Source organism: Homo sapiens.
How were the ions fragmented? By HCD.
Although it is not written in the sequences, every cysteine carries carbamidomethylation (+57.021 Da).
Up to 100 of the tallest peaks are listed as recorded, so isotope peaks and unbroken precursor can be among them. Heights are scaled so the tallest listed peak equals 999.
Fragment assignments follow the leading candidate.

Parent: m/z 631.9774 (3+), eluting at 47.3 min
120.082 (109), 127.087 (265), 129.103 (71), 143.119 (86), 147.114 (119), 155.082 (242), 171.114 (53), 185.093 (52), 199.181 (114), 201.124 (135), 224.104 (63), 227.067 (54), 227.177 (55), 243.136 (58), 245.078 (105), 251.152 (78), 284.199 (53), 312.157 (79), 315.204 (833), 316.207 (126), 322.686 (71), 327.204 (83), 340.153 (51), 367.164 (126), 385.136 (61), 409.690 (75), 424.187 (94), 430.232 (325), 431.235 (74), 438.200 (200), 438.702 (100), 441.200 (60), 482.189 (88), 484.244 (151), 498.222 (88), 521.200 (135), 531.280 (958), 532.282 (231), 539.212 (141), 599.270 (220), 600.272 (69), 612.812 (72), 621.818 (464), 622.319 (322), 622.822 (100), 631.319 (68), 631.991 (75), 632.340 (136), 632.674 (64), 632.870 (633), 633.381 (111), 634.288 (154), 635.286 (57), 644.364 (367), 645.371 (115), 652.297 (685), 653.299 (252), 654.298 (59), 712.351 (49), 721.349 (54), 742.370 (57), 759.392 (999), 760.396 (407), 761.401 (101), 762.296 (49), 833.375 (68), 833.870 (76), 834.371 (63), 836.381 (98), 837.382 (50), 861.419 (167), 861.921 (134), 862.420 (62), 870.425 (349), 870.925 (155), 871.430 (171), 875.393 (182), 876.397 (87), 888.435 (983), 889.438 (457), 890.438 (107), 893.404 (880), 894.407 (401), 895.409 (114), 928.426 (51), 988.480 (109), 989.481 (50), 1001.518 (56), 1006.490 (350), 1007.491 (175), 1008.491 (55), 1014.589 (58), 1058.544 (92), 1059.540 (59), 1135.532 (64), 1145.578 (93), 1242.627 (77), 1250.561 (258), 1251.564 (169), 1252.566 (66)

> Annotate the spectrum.
a2 at 127.09, y1-H2O at 129.10, internal GI-CO at 143.12, y1 at 147.11, b2 at 155.08, internal GI at 171.11, internal PS at 185.09, y2-NH3 at 201.12, internal ED-H2O at 227.07, internal IE at 243.14, internal ED at 245.08, y3 at 315.20, y3 isotope at 316.21, y6^2 at 322.69, internal PPGD at 367.16, internal PGDD at 385.14, b5 at 424.19, y4 at 430.23, y4 isotope at 431.24, internal DDLP at 441.20, internal PPGDD at 482.19, internal PSGIE at 484.24, internal PGDDL at 498.22, b6-H2O at 521.20, y5 at 531.28, y5 isotope at 532.28, b6 at 539.21, internal PSGIED at 599.27, internal PSGIED isotope at 600.27, y12-H2O^2 at 612.81, y12^2 at 621.82, y12^2 isotope at 622.32, y12^2 2nd isotope at 622.82, b7-H2O at 634.29, b7-H2O isotope at 635.29, y6 at 644.36, y6 isotope at 645.37, b7 at 652.30, b7 isotope at 653.30, b7 2nd isotope at 654.30, y7-NH3 at 742.37, y7 at 759.39, y7 isotope at 760.40, y7 2nd isotope at 761.40, b9 at 836.38, b9 isotope at 837.38, y17-H2O^2 at 861.42, y17-H2O^2 isotope at 861.92, y17-H2O^2 2nd isotope at 862.42, y17^2 at 870.43, y17^2 isotope at 870.93, y17^2 2nd isotope at 871.43, b10-H2O at 875.39, b10-H2O isotope at 876.40, y8 at 888.44, y8 isotope at 889.44, y8 2nd isotope at 890.44, b10 at 893.40, b10 isotope at 894.41, b10 2nd isotope at 895.41, b11-H2O at 988.48, b11-H2O isotope at 989.48, y9 at 1001.52, b11 at 1006.49, b11 isotope at 1007.49, b11 2nd isotope at 1008.49, y10 at 1058.54, y10 isotope at 1059.54, b12 at 1135.53, y11 at 1145.58, y12 at 1242.63, b13 at 1250.56, b13 isotope at 1251.56, b13 2nd isotope at 1252.57

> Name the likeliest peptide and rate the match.
1) GPPGDDLPSGIEDITDPAK (confidence 95%)

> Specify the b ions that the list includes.
b2, b5, b6, b7, b9, b10, b11, b12 and b13.

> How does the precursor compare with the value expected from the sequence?
The theoretical m/z is 631.9741, which gives an error of +5.3 ppm.

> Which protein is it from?
Pre-mRNA-processing factor 39 (PRPF39, Q86UA1), residues 283 to 301.